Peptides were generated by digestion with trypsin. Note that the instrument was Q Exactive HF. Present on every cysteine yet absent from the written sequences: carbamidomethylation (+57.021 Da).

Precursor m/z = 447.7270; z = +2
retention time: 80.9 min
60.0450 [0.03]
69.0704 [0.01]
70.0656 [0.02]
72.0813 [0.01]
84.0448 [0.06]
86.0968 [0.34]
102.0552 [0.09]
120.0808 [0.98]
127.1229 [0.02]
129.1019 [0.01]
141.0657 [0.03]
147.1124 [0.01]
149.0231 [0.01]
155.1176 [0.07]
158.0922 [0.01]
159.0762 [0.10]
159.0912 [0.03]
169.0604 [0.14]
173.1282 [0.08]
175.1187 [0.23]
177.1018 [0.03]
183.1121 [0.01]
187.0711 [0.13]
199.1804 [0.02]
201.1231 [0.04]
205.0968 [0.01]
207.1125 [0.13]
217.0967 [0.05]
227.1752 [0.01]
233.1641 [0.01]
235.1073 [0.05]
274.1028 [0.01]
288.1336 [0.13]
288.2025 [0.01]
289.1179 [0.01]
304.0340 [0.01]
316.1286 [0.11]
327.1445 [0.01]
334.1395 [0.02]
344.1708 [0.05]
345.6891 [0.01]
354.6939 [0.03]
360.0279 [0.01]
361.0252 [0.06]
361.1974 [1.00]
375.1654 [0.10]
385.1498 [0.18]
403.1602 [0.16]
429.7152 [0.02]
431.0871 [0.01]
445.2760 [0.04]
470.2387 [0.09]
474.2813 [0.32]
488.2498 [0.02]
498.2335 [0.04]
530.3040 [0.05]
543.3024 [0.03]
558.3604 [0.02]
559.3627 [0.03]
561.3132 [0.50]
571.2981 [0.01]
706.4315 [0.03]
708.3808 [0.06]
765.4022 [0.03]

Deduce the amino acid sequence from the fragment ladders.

At charge 2+, a precursor m/z of 447.7270 gives a neutral mass of 893.439 Da.

Series: y; read from: C-terminus; start: water plus a proton (19.018):
y1 175.1187: +156.1009 = R
y2 361.1974: +186.0787 = W
y3 474.2813: +113.0839 = L/I
y4 561.3132: +87.0319 = S
y5 708.3808: +147.0676 = F
y6 765.4022: +57.0214 = G
Taking the last y ion from MH+ leaves 129.04 = E

b series read N-terminus first; origin at a proton (1.007):
b(n) 187.0711: +186.0638 = a mass that would fit W, or A + D, or E + G
b(n) 334.1395: +147.0684 = F

EGFSIWR, calculated mass 893.440 Da, is the peptide that was matched. The mass differences alone cannot distinguish L from I.

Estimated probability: 0.99
Peak labels: S immonium = 60.05, E-18 immonium = 84.04, L/I immonium = 86.10, a1 = 102.06, F immonium = 120.08, y1-17 = 158.09, a2 = 159.08, W immonium = 159.09, b2-18 = 169.06, int SI-28 = 173.13, y1 = 175.12, int GF-28 = 177.10, int SI-18 = 183.11, b2 = 187.07, int SI = 201.12, int GF = 205.10, int FS-28 = 207.11, int FS-18 = 217.10, int FS = 235.11, b3-18 = 316.13, b3 = 334.14, y2-17 = 344.17, y5-18^2+ = 345.69, y5^2+ = 354.69, y2 = 361.20, b4-18 = 403.16, y3 = 474.28, y4-18 = 543.30, y4 = 561.31, y5 = 708.38, y6 = 765.40